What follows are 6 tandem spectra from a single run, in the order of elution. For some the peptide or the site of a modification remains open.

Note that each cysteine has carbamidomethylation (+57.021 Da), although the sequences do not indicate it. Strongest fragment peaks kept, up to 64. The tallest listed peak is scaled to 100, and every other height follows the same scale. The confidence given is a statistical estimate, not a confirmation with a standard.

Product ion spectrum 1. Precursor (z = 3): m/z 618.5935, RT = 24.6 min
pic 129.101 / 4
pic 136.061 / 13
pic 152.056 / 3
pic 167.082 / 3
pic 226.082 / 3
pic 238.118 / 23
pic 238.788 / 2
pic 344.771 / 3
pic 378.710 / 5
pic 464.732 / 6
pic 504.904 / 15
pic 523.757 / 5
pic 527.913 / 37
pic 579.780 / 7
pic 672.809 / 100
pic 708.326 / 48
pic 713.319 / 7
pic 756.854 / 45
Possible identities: none found

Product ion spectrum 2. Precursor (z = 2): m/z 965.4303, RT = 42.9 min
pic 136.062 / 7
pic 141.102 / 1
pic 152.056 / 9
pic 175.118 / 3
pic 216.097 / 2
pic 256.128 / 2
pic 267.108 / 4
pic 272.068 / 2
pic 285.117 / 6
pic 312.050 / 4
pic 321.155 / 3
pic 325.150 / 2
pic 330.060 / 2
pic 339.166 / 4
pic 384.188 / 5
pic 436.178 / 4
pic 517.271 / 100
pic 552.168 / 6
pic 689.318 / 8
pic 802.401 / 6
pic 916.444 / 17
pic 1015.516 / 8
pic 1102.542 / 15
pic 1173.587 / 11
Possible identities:
#1 QSS[+79.9663]VSSTASVNLGDPGSTR	70%
#2 QSSVS[+79.9663]STASVNLGDPGSTR	15%
#3 QSSVSS[+79.9663]TASVNLGDPGSTR	5%
The peaks do not settle the modification site.
Marked peaks (best match):
y1: 175.118
y5: 517.271
y7: 689.318
y8: 802.401
y9: 916.444
y10: 1015.516
y11: 1102.542
y12: 1173.587
b2: 216.097
b3-H3PO4: 285.117
b4-H3PO4: 384.188
b5-NH3: 552.168

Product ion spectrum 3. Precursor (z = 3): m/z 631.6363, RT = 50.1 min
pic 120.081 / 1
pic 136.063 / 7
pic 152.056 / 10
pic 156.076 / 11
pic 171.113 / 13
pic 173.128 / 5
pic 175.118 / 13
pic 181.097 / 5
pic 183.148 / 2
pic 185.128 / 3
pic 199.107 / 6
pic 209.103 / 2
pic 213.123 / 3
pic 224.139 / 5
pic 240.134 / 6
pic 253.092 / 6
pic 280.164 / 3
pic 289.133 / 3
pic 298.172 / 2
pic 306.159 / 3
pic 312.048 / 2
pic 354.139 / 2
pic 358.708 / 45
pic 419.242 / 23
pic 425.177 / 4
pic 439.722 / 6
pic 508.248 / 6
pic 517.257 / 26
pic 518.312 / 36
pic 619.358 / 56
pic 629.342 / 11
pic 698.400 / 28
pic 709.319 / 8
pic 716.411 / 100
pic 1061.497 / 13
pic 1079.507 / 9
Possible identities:
#1 GSLQAHDTS[+79.9663]SLPTVIMR	40%
#2 GSLQAHDTSS[+79.9663]LPTVIMR	30%
#3 GSLQAHDT[+79.9663]SSLPTVIMR	15%
The peaks do not settle the modification site.
Marked peaks (best match):
y1: 175.118
y2: 306.159
y3: 419.242
y4: 518.312
y5: 619.358
y6: 716.411
y6²⁺: 358.708
b7: 709.319
y2-NH3: 289.133
y6-H2O: 698.400
b3-H2O: 240.134
b11-H3PO4: 1079.507
internal-PT-CO: 171.113
internal-PT-H2O: 181.097
internal-PT: 199.107
internal-AH: 209.103
internal-HD: 253.092
internal-HDT: 354.139
internal-AHDT: 425.177

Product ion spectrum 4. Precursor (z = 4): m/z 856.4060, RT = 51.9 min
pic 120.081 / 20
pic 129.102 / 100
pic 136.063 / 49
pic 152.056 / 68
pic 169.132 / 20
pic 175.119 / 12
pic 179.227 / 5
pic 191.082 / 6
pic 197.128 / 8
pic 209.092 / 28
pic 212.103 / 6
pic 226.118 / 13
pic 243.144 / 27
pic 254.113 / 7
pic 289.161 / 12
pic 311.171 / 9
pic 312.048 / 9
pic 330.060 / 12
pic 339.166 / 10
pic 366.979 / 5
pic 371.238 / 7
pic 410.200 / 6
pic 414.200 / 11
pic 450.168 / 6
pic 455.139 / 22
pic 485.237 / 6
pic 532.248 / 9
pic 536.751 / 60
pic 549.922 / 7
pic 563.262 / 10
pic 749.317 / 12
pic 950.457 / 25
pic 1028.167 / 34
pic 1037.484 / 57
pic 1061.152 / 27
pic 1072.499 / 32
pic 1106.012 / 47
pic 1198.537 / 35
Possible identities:
#1 KNPVTSSTSVLHSSPLNVFMGS[+79.9663]PGKEENENR	90%
Residues whose order the peaks leave open: K1-N2, P3-S22, P23-E27, N28-E29
Marked peaks:
y1: 175.119
y2: 289.161
y4: 532.248
y9: 1072.499
y9²⁺: 536.751
b2: 243.144
y11-H3PO4: 1198.537
y17-H3PO4²⁺: 950.457
y19-H3PO4²⁺: 1037.484
y20-H3PO4²⁺: 1106.012
b2-NH3: 226.118
internal-PV-CO: 169.132
internal-PV: 197.128
internal-NP: 212.103
internal-NPV: 311.171
Imm-F: 120.081

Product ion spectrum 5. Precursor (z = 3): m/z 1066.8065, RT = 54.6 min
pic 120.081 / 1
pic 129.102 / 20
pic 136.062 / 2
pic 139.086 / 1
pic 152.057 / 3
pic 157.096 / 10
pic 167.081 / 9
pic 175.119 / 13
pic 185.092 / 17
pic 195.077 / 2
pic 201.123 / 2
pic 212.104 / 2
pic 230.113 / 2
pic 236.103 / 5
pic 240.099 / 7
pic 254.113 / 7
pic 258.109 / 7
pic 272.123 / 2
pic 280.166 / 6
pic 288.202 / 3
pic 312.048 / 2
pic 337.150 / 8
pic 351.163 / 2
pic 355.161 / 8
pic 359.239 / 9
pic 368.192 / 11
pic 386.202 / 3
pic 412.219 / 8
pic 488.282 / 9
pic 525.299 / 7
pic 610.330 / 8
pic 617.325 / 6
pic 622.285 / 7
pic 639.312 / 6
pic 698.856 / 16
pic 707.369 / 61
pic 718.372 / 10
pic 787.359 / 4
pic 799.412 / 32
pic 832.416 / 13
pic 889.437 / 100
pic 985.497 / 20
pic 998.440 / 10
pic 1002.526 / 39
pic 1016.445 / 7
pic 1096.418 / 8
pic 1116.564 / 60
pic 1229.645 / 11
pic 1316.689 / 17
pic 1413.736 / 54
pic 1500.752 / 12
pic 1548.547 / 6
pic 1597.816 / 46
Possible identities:
#1 QEKPSS[+79.9663]PS[+79.9663]PMPSSTPSPSLNLGNTEEAIR	70%
#2 QEKPS[+79.9663]SPS[+79.9663]PMPSSTPSPSLNLGNTEEAIR	20%
The peaks do not settle the modification site.
Marked peaks (best match):
y1: 175.119
y2: 288.202
y3: 359.239
y4: 488.282
y5: 617.325
y6: 718.372
y7: 832.416
y8: 889.437
y9: 1002.526
y10: 1116.564
y11: 1229.645
y12: 1316.689
y13: 1413.736
y13²⁺: 707.369
y14: 1500.752
y15: 1597.816
y15²⁺: 799.412
y19²⁺: 985.497
b2: 258.109
b3: 386.202
y13-NH3²⁺: 698.856
b2-H2O: 240.099
b3-H2O: 368.192
b3-NH3²⁺: 185.092
b6-H3PO4: 639.312
a2: 230.113
internal-SL: 201.123
internal-PSS-H2O: 254.113
internal-PSS: 272.123
internal-PSLN: 412.219
internal-PSLNL: 525.299

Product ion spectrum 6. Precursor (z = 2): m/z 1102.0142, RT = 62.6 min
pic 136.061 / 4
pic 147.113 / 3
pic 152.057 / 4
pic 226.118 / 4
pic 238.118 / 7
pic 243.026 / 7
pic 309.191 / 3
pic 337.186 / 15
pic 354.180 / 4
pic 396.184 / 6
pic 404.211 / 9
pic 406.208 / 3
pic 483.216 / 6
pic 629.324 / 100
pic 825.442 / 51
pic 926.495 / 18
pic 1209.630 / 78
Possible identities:
#1 APS[+79.9663]VASSWQPWTPVPQAGEK	50%
#2 APSVASS[+79.9663]WQPWTPVPQAGEK	25%
#3 APSVAS[+79.9663]SWQPWTPVPQAGEK	15%
The peaks do not settle the modification site.
Marked peaks (best match):
y1: 147.113
y4: 404.211
y6: 629.324
y8: 825.442
y9: 926.495
y11: 1209.630
b3-H3PO4: 238.118
b4-H3PO4: 337.186
internal-QP: 226.118
internal-PQAGE: 483.216

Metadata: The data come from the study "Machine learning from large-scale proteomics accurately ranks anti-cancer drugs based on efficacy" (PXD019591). Sample species: Homo sapiens. Recorded for this sample: material: cancer cell line. The proteins had been digested by trypsin. The instrument used was Q Exactive Plus.